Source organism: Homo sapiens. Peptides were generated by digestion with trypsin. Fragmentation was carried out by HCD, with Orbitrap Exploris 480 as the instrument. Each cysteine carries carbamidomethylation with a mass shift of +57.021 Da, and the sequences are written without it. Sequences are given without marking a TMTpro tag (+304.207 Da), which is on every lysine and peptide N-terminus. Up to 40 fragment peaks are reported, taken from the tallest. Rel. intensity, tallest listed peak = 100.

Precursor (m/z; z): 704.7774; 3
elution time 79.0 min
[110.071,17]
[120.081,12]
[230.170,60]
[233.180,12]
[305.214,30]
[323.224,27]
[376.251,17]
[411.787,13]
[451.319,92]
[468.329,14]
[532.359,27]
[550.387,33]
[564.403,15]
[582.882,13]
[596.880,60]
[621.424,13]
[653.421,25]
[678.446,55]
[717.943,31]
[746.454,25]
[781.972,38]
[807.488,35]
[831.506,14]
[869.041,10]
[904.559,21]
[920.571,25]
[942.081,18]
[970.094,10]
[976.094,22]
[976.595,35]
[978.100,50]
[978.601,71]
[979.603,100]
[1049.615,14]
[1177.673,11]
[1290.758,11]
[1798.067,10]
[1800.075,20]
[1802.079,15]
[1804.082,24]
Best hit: no peptide assigned
Precursor neutral mass: 2111.310 Da